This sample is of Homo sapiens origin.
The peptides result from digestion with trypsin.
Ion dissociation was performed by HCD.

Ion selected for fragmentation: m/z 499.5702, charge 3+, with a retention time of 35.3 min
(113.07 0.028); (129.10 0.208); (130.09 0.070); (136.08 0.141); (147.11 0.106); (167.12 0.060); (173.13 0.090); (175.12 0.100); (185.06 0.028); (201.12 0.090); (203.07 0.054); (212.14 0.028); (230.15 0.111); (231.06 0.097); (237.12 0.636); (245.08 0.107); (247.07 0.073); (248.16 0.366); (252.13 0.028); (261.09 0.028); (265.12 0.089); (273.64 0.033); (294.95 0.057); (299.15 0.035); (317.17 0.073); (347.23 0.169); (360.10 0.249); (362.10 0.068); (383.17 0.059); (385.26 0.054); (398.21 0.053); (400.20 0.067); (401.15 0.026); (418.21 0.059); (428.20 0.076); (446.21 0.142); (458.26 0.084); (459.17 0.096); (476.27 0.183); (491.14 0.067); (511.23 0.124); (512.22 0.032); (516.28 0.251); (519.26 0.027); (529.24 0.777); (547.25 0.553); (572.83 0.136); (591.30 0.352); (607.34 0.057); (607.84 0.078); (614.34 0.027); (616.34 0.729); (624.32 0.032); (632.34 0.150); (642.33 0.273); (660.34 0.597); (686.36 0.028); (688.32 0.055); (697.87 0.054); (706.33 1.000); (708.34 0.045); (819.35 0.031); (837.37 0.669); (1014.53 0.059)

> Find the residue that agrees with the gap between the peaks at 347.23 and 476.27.
The match is glutamate (E): gap 129.04, residue mass 129.04.

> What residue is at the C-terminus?
Lysine, i.e. K.

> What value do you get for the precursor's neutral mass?
Computed: 1495.689 Da. Method: (m/z − 1.00728) × 3.

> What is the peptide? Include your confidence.
KGMETIMDDEVTK
Confidence: 99%
Alternative assignments: none

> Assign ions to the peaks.
y1-H2O	129.10
y1-NH3	130.09
y1	147.11
int. VT-CO	173.13
int. VT	201.12
int. DD-CO	203.07
y2-H2O	230.15
int. DD	231.06
int. DE	245.08
int. MD	247.07
y2	248.16
int. ME	261.09
b3-H2O	299.15
b3	317.17
y3	347.23
int. DDE	360.10
int. MDD	362.10
a4	418.21
b4-H2O	428.20
b4	446.21
y4-H2O	458.26
int. DDEV	459.17
y4	476.27
int. MDDE	491.14
a5	519.26
b5-H2O	529.24
b5	547.25
y5	591.30
a6	632.34
b6-H2O	642.33
b6	660.34
y6-H2O	688.32
y6	706.33
y7-H2O	819.35
y7	837.37

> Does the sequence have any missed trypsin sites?
1 (after K1).

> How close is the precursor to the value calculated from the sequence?
We calculate m/z 499.5706, so the error is -0.7 ppm.

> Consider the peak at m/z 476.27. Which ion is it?
It is y4 at m/z 476.27: the last 4 residues (EVTK), charge 1+.